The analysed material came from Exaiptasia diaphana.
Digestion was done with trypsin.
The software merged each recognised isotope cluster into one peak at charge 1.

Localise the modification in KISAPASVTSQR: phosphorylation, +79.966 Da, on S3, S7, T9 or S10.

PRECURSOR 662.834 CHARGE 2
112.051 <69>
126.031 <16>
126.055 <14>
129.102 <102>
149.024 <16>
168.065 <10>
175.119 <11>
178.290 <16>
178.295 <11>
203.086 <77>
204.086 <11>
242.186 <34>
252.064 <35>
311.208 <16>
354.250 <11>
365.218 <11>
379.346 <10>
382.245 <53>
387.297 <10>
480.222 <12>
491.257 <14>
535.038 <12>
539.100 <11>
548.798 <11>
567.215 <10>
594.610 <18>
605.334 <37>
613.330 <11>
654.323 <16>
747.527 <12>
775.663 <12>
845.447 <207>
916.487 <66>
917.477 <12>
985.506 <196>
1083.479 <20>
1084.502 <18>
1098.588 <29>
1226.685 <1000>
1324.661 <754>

The ion evidence from b4 at 480.222, y8 at 845.447 and y9 at 916.487 matches a modified S3 and not a modification on S7. The fragment evidence, y4 at 491.257, y8 at 845.447 and y9 at 916.487, agrees with S3 but not with T9. The fragment evidence, y4 at 491.257, y8 at 845.447 and y9 at 916.487, agrees with S3 but not with S10. Site assignment: S3 (KIS[Phospho]APASVTSQR).

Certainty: 99%
Identified fragments:
175.12 y1
491.26 y4
845.45 y8
916.49 y9
1083.48 y10
242.19 b2
480.22 b4
985.51 y10-98
1098.59 y11-98
311.21 b3-98
382.25 b4-98
654.32 parent-17^2+
1324.66 parent